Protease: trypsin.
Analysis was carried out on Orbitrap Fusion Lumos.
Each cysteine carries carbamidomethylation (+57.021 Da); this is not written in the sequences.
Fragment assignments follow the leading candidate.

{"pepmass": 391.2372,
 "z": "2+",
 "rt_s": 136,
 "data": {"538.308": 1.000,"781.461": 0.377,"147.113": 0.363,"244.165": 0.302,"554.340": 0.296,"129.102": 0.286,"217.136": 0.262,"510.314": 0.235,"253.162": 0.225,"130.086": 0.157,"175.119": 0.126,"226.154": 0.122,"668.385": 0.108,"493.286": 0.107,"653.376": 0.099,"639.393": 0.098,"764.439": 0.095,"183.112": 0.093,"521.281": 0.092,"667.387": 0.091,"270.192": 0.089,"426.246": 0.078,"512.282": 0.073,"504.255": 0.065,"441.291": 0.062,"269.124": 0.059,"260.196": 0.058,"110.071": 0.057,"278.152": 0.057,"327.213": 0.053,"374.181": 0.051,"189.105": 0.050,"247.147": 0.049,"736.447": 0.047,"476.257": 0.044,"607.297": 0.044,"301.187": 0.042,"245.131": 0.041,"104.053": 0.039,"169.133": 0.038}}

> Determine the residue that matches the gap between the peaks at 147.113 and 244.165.
The observed gap, 97.052, agrees with the residue mass of proline (P), 97.053.

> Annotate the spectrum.
y1-18 (129.10), y1-17 (130.09), y1 (147.11), y2-18 (226.15), y2 (244.17), b2-17 (253.16), internal GPN (269.12), b2 (270.19), b3 (327.21), a5 (510.31), y5 (512.28), b5-17 (521.28), b5 (538.31), y6 (668.39), precursor (781.46)

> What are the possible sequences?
{"LRGPNPK": "98%"}

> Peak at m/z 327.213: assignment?
Ion b3 is the peak at m/z 327.213: the first 3 residues (LRG), charge 1+.

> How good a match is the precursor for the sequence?
Referenced to the computed m/z of 391.2376, the error is -1.0 ppm.

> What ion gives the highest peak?
At m/z 538.308 the ion is b5, which denotes the first 5 residues (LRGPN), charge 1+.

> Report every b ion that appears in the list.
b2, b3 and b5.